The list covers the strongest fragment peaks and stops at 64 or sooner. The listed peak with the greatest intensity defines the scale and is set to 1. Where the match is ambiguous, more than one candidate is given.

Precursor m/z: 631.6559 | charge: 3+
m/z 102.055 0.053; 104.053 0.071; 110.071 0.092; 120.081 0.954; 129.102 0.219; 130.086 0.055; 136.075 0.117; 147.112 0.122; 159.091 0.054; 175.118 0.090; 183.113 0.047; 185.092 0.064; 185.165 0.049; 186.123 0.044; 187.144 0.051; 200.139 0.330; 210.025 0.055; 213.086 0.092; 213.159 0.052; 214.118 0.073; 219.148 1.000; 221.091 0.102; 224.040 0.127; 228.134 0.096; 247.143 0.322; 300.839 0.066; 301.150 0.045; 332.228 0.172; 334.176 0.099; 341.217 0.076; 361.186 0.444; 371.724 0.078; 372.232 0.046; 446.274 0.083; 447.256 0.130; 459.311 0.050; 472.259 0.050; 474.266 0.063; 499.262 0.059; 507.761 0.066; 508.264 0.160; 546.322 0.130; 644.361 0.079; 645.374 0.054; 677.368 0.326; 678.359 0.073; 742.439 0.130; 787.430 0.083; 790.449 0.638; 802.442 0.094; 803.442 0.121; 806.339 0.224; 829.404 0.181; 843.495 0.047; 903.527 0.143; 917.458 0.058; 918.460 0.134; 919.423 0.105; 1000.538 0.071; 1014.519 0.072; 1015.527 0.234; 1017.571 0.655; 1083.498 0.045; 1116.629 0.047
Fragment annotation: 147.112 y1 +K, 742.439 y7, 371.724 y7(2+), 843.495 y8 +T, 806.339 b6, 919.423 b7 +I, 129.102 y1-18, 130.086 y1-17, 102.055 imm E, 104.053 imm M, 136.075 imm Y
Candidate sequences:
1) NRENYEIMTPQSIGLK	probable, 90%
Modified residues: none
Elemental formula: C81H133N23O27S
Calculated monoisotopic mass: 1891.9462 Da
Mass error: -0.2 ppm
Intensity explained: 13%
Bond coverage: 5 of 15
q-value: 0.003
Observed mass: 1891.946 Da
Stretches of unproven order: N1-E6, P10-L15
Likely co-fragmented peptide: FVNILMVDGKK/2 at m/z 632.36, with 247.143 b2, 332.228 y3, 361.186 b3, 447.256 y4, 474.266 b4, 546.322 y5, 790.449 y7, 903.527 y8, 1017.571 y9

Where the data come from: The proteins had been digested by trypsin. Measurements were performed with Q Exactive HF as the instrument.